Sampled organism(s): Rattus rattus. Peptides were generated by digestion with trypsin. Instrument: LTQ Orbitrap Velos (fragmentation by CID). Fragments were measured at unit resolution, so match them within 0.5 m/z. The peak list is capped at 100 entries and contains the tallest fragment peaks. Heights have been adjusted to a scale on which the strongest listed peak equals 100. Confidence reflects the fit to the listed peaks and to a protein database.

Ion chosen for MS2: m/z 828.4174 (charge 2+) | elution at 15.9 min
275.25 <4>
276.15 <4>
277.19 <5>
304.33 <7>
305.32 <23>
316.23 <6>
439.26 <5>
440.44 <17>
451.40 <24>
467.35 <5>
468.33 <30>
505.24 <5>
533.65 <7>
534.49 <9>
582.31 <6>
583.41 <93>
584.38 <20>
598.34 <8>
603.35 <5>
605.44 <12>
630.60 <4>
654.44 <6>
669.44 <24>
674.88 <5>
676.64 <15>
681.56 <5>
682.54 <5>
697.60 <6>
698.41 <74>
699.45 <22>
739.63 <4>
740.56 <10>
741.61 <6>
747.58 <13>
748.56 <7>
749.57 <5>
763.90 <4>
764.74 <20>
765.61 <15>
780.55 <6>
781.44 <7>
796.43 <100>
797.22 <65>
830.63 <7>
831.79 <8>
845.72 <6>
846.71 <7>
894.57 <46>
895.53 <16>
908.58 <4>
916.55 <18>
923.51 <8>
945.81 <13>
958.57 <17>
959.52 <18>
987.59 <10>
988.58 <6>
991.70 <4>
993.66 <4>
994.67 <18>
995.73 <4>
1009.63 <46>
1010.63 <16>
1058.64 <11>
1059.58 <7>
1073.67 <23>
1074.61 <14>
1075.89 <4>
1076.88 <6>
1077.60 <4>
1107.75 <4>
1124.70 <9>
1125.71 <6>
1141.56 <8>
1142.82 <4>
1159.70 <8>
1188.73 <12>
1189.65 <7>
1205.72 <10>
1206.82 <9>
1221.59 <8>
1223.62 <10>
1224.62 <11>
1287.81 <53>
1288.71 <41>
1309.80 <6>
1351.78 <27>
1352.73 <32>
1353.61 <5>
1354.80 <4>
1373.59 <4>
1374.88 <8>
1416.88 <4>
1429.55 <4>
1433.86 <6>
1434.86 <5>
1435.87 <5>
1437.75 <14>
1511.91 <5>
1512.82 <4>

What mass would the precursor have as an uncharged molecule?
The expression (m/z − 1.00728) × 2 evaluates to 1654.820 Da.

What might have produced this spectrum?
* (itraq8)-YDDM(ox)AAAM(ox)K(itraq8): very strong

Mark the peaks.
440.44: a1+, 451.40: y1+, 468.33: b1+, 583.41: b2+, 584.38: b2+ isotope, 598.34: y2+, 669.44: y3+, 698.41: b3+, 699.45: b3+ isotope, 740.56: y4+, 741.61: y4+ isotope, 916.55: b5+, 958.57: y6+, 959.52: a6+, 987.59: b6+, 988.58: b6+ isotope, 1058.64: b7+, 1059.58: b7+ isotope, 1073.67: y7+, 1074.61: y7+ isotope, 1188.73: y8+, 1189.65: y8+ isotope, 1205.72: b8+, 1206.82: b8+ isotope

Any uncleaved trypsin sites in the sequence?
No site was missed.